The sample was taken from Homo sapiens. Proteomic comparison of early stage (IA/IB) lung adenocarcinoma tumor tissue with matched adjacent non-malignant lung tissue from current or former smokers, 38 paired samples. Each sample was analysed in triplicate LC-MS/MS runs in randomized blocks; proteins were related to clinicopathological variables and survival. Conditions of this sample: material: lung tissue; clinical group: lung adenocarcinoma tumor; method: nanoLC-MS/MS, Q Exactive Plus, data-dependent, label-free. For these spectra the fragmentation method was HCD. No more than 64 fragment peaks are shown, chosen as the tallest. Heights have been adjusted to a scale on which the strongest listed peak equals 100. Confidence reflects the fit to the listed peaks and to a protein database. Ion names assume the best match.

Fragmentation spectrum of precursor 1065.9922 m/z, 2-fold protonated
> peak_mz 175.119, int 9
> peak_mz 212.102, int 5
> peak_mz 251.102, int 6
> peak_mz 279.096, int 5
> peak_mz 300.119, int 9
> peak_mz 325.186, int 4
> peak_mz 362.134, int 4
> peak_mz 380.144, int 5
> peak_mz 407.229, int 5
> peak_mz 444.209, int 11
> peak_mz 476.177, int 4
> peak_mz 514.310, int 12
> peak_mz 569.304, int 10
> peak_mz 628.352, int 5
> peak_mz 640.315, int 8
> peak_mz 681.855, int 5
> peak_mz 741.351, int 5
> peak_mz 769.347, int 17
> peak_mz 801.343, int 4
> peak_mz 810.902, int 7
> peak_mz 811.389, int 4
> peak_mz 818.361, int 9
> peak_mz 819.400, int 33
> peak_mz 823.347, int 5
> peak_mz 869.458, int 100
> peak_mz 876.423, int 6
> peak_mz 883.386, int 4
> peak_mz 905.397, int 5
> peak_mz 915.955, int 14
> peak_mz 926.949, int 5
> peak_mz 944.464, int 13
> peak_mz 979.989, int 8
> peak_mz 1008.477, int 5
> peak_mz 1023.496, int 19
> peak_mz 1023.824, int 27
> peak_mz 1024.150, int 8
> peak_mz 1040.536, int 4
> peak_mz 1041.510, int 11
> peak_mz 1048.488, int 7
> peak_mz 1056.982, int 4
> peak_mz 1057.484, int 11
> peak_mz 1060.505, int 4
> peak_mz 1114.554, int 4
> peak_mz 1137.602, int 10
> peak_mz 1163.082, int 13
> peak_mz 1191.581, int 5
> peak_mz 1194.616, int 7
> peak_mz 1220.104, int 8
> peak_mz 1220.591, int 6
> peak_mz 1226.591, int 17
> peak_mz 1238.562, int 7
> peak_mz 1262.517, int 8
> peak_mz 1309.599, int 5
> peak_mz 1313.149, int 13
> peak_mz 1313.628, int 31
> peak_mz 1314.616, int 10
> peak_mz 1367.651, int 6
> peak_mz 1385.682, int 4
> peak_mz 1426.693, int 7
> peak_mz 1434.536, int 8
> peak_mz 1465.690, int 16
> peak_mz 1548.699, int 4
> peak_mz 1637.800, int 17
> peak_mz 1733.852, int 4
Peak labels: y1 at 175.12 | y4 at 514.31 | y5 at 628.35 | y8 at 869.46 | y10 at 1041.51 | y12 at 1226.59 | y13 at 1313.63 | y14 at 1426.69 | y16 at 1637.80 | y16++ at 819.40 | y17++ at 876.42 | y18++ at 926.95 | y19++ at 1008.48 | b2 at 279.10 | b3 at 380.14 | b7 at 818.36 | b8 at 905.40 | b12 at 1262.52 | y10-H2O at 1023.50 | y17-H2O at 1733.85 | b3-H2O at 362.13 | b4-H2O at 476.18 | b7-NH3 at 801.34 | a2 at 251.10 | p-H2O++ at 1056.98 | p-NH3++ at 1057.48 | int. NP at 212.10 | int. PNL at 325.19
Peptide call: DYTNPNLSGQGDPGSNPNKR
Certainty: high
Backbone bonds with an ion: 12 of 19; From protein: Heterogeneous nuclear ribonucleoprotein L (HNRNPL, P14866); Location: 284-303; Residues the ladder does not order: P5-N6, G9-Q10, G11-D12, P13-S15, P17-K19